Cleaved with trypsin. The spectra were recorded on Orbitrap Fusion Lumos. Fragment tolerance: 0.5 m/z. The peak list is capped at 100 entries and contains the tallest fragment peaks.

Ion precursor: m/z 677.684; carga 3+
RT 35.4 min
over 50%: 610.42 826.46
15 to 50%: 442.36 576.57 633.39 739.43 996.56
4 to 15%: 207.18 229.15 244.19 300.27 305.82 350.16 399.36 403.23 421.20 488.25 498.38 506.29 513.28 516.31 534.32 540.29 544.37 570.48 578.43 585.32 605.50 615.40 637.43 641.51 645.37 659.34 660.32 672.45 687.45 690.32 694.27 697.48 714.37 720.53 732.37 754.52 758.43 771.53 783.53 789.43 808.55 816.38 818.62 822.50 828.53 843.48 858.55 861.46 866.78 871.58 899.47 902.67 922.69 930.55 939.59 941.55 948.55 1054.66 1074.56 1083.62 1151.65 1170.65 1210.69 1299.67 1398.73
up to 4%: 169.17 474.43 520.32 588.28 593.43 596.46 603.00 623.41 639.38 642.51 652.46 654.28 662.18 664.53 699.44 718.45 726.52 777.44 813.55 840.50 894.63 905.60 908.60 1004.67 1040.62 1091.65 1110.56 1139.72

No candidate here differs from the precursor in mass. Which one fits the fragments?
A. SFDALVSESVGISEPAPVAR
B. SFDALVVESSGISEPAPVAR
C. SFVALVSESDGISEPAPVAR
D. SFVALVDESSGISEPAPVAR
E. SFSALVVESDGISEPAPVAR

Answer B: SFDALVVESSGISEPAPVAR. Count the b and y ions that match: 17 for A, 23 for B, 12 for C, 18 for D and 13 for E.

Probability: 99%
What each peak is:
mz,ion
207.18,a2
229.15,y2-NH3
305.82,y6(2+)
350.16,b3
403.23,b4-H2O
421.20,b4
442.36,y4
513.28,y5
516.31,b5-H2O
534.32,b5
610.42,y6
615.40,b6-H2O
633.39,b6
714.37,b7-H2O
732.37,b7
739.43,y7
826.46,y8
843.48,b8-H2O
861.46,b8
939.59,y9
948.55,b9
996.56,y10
1074.56,b11-H2O
1083.62,y11
1170.65,y12
1299.67,y13
1398.73,y14